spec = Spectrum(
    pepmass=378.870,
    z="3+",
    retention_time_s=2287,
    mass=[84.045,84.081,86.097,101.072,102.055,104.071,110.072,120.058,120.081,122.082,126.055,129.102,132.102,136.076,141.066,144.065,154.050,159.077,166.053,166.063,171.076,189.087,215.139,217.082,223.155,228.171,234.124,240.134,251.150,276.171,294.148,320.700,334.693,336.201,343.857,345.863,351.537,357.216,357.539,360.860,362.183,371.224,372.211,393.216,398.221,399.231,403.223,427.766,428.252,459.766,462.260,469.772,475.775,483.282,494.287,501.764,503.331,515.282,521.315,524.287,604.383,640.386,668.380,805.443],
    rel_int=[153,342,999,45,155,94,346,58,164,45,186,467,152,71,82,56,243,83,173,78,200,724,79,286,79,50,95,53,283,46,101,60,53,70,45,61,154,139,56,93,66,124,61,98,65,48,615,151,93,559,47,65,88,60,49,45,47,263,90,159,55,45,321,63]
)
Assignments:
166.053 y(1)
294.148 y(2)
393.216 y(3)
521.315 y(4)
668.380 y(5)
334.693 y(5)++
805.443 y(6)
403.223 y(6)++
459.766 y(7)++
524.287 y(8)++
217.082 b(2)
604.383 y(5)-CH4SO
371.224 y(6)-CH4SO++
427.766 y(7)-CH4SO++
515.282 y(8)-H2O++
189.087 a(2)
357.539 prec-CH4SO+++
223.155 internal IH-CO
228.171 internal KV
251.150 internal IH
276.171 internal FK
398.221 internal IHF
503.331 internal FKVK
84.045 E-H2O immonium
84.081 K-NH3 immonium
86.097 L/I immonium
102.055 E immonium
110.072 H immonium
120.081 F immonium
Putative peptide: SEIHFKVKM[Oxidation] (confidence 0.99)
Modifications: oxidation on M9 | Molecular formula: C51H83N13O14S | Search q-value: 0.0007 | Precursor neutral mass: 1133.588 Da | Order not fixed by the main ion series: none

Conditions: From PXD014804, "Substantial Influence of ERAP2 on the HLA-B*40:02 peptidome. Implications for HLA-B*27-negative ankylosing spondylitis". In terms of species, the sample is from Homo sapiens. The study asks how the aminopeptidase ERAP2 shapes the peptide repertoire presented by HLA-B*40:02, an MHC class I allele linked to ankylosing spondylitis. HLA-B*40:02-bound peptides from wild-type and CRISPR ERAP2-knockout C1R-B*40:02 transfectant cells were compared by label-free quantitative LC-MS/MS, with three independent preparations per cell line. The sample: strain: HMy2.C1R transfected with HLA-B*40:02; material: B lymphoblastoid cells; extract: HLA class I-bound peptides (W6/32 immunoaffinity, acid elution). The experiment did not involve protease digestion of the sample. Instrument used: Q Exactive. Fragmentation used: HCD.